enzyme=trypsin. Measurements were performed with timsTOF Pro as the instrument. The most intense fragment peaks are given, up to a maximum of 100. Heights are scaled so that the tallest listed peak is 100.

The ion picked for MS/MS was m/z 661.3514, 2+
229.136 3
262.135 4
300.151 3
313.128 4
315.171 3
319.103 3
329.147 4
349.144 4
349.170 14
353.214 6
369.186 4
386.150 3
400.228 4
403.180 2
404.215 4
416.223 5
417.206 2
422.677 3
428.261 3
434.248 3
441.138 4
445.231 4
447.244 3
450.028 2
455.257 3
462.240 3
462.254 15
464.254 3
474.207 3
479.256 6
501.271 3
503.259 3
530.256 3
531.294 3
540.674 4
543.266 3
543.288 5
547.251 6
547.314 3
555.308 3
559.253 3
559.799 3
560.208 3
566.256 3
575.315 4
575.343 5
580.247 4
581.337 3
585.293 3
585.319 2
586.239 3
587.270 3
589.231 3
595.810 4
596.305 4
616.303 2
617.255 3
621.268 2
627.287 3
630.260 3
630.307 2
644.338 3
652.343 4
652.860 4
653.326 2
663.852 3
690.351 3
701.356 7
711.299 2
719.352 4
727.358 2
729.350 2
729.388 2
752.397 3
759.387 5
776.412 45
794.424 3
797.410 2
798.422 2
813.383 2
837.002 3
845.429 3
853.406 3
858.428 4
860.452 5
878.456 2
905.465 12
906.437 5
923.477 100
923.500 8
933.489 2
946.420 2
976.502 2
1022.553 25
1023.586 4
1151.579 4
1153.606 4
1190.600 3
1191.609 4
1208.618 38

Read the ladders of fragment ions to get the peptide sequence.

The neutral mass calculated from the precursor m/z 661.3514 and charge 2+ is 1320.688 Da.

y series, read from the C-terminus, beginning at water plus a proton (19.018):
y2 262.135: +243.117 = a gap, perhaps D + K, or G + W, or R + S
y3 349.170: +87.035 = S
y4 462.254: +113.084 = L/I
y5 575.343: +113.089 = L/I
y7 776.412: +201.069 = a gap, perhaps N + S
y8 923.477: +147.065 = F
y9 1022.553: +99.076 = V
y10 1151.579: +129.026 = E
y11 1208.618: +57.039 = G
What remains between the final y ion and the whole peptide (MH+)? 113.08 = L/I

The b series goes from the N-terminus, and its starting value is a proton (1.007):
b? 300.151: +299.144 = a gap, perhaps L/I + W
b? 860.452: +560.301 = a stretch of undetermined residues

These singly charged ions give only part of the sequence: LGEVF[201.069 Da]LLS[243.117 Da]. Each L may be isoleucine.

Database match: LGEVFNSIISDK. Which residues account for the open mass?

The gap of 201.069 is NS, calculated 201.075.
The gap of 243.117 is DK, calculated 243.122.
Peptide mass: 1320.693 Da (calculated).

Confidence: very strong, 99%
Annotated peaks: 262.135: y2 | 300.151: b3 | 349.170: y3 | 445.231: y4-NH3 | 462.240: y8^2+ | 462.254: y4 | 503.259: y9-NH3^2+ | 575.343: y5 | 595.810: y11-H2O^2+ | 596.305: y11-NH3^2+ | 652.343: parent-H2O^2+ | 729.350: b7-H2O | 759.387: y7-NH3 | 776.412: y7 | 860.452: b8 | 905.465: y8-H2O | 923.477: y8 | 1022.553: y9 | 1151.579: y10 | 1190.600: y11-H2O | 1191.609: y11-NH3 | 1208.618: y11